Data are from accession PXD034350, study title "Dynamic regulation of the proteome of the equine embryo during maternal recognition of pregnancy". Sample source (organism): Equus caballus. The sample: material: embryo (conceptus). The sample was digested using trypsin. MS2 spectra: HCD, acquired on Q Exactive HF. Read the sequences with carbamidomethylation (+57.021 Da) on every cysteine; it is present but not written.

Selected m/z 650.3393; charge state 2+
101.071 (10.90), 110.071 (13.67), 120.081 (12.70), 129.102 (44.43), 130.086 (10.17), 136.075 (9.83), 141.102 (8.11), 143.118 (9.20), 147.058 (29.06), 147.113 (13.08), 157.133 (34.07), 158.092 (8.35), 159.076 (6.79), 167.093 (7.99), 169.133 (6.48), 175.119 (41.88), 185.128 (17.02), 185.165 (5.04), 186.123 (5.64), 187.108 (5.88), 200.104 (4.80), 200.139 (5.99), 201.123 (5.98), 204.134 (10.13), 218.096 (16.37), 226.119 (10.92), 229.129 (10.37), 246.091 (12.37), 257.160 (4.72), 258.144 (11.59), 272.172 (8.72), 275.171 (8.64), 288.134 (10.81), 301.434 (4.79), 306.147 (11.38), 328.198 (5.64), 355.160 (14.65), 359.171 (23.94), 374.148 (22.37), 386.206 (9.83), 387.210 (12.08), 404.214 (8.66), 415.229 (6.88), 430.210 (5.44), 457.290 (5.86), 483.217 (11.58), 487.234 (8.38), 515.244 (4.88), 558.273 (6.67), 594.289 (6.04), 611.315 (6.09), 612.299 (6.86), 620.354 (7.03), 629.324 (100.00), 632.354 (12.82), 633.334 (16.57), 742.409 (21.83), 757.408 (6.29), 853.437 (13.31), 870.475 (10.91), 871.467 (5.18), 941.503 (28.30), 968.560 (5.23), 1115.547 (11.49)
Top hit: no peptide assigned